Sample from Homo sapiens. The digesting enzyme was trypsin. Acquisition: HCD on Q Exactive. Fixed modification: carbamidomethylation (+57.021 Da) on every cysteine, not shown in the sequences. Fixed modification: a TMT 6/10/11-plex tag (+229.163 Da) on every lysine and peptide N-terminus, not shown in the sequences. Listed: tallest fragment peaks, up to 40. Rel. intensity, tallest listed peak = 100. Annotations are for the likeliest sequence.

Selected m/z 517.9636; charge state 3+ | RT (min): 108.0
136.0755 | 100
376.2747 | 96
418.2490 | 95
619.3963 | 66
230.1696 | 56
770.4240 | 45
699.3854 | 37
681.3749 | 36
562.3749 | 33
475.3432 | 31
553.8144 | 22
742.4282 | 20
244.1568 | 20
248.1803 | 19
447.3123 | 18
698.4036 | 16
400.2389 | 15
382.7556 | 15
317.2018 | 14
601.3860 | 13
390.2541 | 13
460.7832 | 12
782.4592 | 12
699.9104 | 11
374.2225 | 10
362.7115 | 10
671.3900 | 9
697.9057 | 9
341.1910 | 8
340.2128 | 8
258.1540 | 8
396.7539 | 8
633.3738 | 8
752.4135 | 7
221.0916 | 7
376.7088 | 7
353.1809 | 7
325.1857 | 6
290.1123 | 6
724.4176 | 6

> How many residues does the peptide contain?
A total of 11 residues.

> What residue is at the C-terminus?
K (lysine).

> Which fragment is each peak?
immonium Y at 136.08 | internal YG at 221.09 | cleaved tag at 230.17 | b1 at 317.20 | internal PPSA at 353.18 | y1 at 376.27 | a2 at 390.25 | b2-H2O at 400.24 | b2 at 418.25 | y2 at 475.34 | y3 at 562.37 | y4-H2O at 601.39 | y4 at 619.40 | a5 at 671.39 | b5-H2O at 681.37 | b5 at 699.39 | a6 at 742.43 | b6-H2O at 752.41 | b6 at 770.42 | y5 at 782.46

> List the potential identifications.
1. STPPSAYGSVK | 0.99